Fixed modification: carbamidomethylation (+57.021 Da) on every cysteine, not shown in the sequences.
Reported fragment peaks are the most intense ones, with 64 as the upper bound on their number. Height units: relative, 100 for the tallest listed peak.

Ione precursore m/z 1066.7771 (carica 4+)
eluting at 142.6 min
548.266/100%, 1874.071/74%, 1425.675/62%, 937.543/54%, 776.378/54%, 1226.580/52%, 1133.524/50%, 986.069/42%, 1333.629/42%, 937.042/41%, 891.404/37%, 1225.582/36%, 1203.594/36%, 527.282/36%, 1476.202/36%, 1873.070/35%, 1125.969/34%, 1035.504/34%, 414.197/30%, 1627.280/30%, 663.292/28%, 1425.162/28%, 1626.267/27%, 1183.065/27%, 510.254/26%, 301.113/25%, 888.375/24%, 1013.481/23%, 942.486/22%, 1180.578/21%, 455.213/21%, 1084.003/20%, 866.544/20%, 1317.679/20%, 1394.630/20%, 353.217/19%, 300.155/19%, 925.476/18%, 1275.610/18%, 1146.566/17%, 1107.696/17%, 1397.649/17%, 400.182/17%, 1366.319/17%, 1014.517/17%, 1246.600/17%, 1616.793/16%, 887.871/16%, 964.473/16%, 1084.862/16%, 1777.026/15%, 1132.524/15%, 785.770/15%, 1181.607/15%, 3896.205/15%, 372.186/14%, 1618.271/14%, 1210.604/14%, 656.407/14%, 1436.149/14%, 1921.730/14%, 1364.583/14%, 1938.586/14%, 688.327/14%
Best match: AVENINSTIAPALVGQDVSVVEQERIDQMMLDLDGTENK with a sodium ion in place of a proton (+21.982 Da); the site is not settled
Estimated confidence: low
Precursor neutral mass: 4263.079 Da
Peak assignments: b3 at 300.155, int(IAPA) at 353.217, y3-H2O at 372.186, b4 at 414.197, b5-NH3 at 510.254, b5 at 527.282, y5 at 548.266, y6 at 663.292, y7 at 776.378, y8 at 891.404, b9 at 942.486, y19^2 at 1132.524, b12 at 1181.607, y21^2 at 1225.582, y34^3 at 1246.600, y12 at 1394.630, y25^2 at 1436.149, y29^2 at 1626.267

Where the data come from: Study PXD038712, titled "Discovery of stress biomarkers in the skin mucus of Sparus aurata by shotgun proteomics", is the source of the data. The material is from Sparus aurata. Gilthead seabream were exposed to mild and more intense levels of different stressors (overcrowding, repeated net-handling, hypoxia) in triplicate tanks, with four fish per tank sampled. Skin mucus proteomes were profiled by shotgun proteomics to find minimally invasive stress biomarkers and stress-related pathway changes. Conditions of this sample: material: skin mucus; treatment: hypoxia. Peptides were produced with trypsin as the protease. Acquired on Q Exactive.